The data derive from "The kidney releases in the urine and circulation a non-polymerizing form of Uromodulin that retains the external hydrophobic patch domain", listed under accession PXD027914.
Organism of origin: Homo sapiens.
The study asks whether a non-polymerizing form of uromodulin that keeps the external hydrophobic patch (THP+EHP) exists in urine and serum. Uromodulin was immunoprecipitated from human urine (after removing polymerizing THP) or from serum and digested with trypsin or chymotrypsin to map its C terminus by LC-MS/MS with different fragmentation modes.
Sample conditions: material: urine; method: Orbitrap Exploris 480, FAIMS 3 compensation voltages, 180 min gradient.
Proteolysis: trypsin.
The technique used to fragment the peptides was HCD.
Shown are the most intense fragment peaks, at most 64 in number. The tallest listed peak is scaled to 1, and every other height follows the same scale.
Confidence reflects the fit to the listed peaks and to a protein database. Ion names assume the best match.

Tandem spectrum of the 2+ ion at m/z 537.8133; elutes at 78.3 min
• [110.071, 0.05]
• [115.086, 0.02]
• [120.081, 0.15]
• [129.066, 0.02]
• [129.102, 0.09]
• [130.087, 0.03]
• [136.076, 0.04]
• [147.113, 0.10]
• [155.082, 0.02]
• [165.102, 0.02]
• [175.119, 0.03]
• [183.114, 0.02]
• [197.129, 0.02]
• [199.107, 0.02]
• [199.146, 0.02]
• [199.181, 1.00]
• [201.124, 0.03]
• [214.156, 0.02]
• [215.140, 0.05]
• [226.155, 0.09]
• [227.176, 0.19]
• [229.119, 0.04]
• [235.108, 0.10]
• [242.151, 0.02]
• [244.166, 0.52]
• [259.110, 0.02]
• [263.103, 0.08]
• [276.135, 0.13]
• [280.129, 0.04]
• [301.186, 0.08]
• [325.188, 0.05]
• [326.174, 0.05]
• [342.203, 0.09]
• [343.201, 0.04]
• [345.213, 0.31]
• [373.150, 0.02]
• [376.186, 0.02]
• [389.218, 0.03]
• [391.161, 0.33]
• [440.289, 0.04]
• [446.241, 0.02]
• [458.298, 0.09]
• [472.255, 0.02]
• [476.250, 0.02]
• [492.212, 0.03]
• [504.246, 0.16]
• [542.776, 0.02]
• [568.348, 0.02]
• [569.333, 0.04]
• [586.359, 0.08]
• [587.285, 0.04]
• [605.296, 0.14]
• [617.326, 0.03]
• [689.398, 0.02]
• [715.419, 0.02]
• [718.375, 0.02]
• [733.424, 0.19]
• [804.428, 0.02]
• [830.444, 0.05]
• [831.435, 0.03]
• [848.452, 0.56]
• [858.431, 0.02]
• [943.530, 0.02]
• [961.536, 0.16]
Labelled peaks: 199.181 -> a2, 848.452 -> y7, 244.166 -> y2, 391.161 -> internal-DFQ, 345.213 -> y3, 733.424 -> y6, 227.176 -> b2, 504.246 -> internal-LDFQ, 961.536 -> y8, 120.081 -> immonium F, 276.135 -> internal-FQ, 147.113 -> y1, 235.108 -> internal-DF-28, 226.155 -> y2-18, 342.203 -> b3, 129.102 -> y1-18, 458.298 -> y4, 263.103 -> internal-DF, 586.359 -> y5, 215.140 -> internal-IT, 830.444 -> y7-18, 325.188 -> internal-QIT-18, 343.201 -> internal-QIT, 569.333 -> y5-17, 440.289 -> y4-18, 229.119 -> internal-LD, 389.218 -> internal-FQI, 617.326 -> b5, 130.087 -> y1-17, 201.124 -> internal-LD-28, 199.107 -> internal-TP, 376.186 -> internal-LDF, 943.530 -> y8-18, 197.129 -> internal-IT-18, 242.151 -> internal-QI, 568.348 -> y5-18, 715.419 -> y6-18, 214.156 -> internal-QI-28
Best candidate: LLDFQITPK (confidence 0.99)
Error: -0.0 ppm | Source protein: Cholesteryl ester transfer protein (CETP, P11597) | Residues: 401-409 | Taxon: Homo sapiens | Termini: one end was not made by the enzyme